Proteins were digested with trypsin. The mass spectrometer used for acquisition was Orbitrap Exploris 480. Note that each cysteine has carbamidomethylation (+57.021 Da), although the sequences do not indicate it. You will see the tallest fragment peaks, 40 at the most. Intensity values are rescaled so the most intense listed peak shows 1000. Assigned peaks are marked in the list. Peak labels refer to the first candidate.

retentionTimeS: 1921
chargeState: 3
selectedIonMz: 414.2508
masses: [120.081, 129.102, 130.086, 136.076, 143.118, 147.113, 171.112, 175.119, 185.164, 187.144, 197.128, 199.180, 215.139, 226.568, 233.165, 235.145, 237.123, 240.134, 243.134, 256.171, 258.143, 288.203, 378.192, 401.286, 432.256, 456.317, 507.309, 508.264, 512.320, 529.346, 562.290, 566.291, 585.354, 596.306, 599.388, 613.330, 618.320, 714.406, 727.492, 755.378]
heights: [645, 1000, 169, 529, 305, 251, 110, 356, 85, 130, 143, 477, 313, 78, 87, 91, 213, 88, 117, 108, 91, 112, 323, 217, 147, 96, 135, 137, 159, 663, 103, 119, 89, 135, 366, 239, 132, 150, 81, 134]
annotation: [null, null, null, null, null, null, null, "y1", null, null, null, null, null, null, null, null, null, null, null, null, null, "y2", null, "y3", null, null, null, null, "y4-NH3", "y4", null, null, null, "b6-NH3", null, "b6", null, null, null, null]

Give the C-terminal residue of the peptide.
It is arginine (R).

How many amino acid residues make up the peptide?
Its length is 11 residues.

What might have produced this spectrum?
#1 KAIENGVQIIR (secure)

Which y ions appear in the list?
y1, y2, y3 and y4.